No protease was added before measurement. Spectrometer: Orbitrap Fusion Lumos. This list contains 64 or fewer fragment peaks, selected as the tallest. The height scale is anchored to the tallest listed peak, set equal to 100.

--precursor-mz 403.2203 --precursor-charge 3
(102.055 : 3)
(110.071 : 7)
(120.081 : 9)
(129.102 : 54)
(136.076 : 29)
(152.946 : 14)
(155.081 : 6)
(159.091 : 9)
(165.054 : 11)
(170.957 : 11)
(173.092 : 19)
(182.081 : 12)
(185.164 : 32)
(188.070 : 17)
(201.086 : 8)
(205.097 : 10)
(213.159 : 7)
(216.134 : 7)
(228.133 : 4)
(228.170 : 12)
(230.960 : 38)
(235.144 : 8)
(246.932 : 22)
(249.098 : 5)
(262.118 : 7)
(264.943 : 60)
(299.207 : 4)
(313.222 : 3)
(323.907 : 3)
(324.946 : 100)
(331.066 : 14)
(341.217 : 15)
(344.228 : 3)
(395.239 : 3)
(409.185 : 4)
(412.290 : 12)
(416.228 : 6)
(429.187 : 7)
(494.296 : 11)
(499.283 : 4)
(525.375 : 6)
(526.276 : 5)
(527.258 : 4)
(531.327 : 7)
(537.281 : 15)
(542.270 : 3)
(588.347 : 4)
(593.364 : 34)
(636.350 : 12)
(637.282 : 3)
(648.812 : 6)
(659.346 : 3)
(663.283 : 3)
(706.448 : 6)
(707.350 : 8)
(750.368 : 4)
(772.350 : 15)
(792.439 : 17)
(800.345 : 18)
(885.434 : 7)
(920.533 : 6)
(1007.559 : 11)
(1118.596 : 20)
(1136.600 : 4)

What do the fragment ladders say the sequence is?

A precursor at m/z 403.2203 with charge 3+ means a neutral mass of 1206.639 Da.

y ions, from the C-terminus, starting at water plus a proton (19.018):
y1 205.097: +186.079 = W
y2 262.118: +57.021 = G
y3 409.185: +147.067 = F
y4 537.281: +128.096 = K
y5 636.350: +99.069 = V
y ion 792.439: +156.089 = possibly R, or G + V (order not shown)
y ion 920.533: +128.094 = K
y ion 1007.559: +87.026 = S
y ion 1136.600: +129.041 = E
MH+ minus the last y ion: 71.05 = A

So far the sequence reads AESK(156.089 Da)VKFGW, with masses in place of the unread parts.

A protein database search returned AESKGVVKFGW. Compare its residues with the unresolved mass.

GV weighs 156.090, for the gap of 156.089.
Its calculated mass is 1206.640 Da, and the precursor gives 1206.639.

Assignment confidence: 99%
Annotated peaks:
mz,ion
205.097,y1
262.118,y2
409.185,y3
537.281,y4
636.350,y5
792.439,y7
920.533,y8
1007.559,y9
1136.600,y10
201.086,b2
1118.596,y10-H2O
173.092,a2
102.055,E immonium
120.081,F immonium
159.091,W immonium